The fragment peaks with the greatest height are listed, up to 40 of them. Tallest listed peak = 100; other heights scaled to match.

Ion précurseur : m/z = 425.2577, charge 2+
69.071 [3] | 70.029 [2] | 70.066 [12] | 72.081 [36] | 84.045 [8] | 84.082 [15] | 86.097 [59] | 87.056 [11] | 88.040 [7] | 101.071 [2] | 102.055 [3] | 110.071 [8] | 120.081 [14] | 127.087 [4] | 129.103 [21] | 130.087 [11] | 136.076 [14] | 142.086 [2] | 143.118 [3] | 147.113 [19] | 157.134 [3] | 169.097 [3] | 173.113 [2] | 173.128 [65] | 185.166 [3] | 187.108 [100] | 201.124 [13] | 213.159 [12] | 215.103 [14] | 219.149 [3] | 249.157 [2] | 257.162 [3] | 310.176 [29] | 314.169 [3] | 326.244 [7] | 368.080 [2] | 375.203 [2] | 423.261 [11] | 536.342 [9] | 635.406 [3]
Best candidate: DVVLIYK
Confidence: firm
Elemental formula: C41H68N8O11
Share of listed intensity explained: 69%
Cleavages seen: 5 of 6
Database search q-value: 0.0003
Measured neutral mass: 848.501 Da
Order not fixed by the main ion series: D1-V2
Annotated peaks:
y1 147.11
y2 310.18
y3 423.26
y4 536.34
y5 635.41
b2 215.10
b3 314.17
y1-H2O 129.10
y1-NH3 130.09
a1 88.04
a2 187.11
VL-CO internal 185.17
VL internal 213.16
VLI internal 326.24
V immonium 72.08
K-NH3 immonium 84.08
L/I immonium 86.10
Y immonium 136.08

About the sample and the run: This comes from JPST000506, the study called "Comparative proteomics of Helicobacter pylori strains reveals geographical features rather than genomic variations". Experimental condition: organism: Helicobacter pylori. Enzymatic digestion was performed using trypsin.